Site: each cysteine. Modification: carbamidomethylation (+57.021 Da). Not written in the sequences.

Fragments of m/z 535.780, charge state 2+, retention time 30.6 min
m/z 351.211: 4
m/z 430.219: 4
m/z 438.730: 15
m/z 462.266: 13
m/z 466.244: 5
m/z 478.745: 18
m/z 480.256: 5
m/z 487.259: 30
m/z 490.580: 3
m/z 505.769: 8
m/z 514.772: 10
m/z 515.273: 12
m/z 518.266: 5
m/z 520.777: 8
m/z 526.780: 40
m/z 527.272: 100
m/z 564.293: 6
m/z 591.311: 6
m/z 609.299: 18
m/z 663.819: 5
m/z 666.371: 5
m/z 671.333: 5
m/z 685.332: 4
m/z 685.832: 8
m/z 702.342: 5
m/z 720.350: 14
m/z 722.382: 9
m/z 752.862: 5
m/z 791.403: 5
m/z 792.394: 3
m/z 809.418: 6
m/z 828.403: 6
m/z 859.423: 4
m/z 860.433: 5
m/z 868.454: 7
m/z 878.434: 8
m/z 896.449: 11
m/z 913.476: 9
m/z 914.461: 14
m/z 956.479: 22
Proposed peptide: PPREELSSR (secure, 99%)
Modified residues: none | Molecular formula: C44H75N15O16 | Calculated mass: 1069.5516 Da | Bond coverage: 8 of 8 | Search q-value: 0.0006 | Neutral mass: 1069.545 Da
Assignments:
b3 351.211
y7-NH3++ 430.219
y7++ 438.730
y4 462.266
y8-NH3++ 478.745
b4 480.256
y8++ 487.259
parent-H2O++ 526.780
parent-NH3++ 527.272
y5 591.311
b5 609.299
y6-H2O 702.342
y6 720.350
b6 722.382
b7-H2O 791.403
b7-NH3 792.394
b7 809.418
y7-NH3 859.423
a8 868.454
b8-H2O 878.434
b8 896.449
y8-NH3 956.479

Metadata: The sample under study is from Candidatus Lokiarchaeum ossiferum. Conditions of this sample: material: formaldehyde-crosslinked cell lysate; treatment: anti-Lokiactin antibody pull-down; extract: immunoprecipitation, on-bead digest. Peptides were produced with trypsin as the protease. The mass spectrometer was timsTOF HT.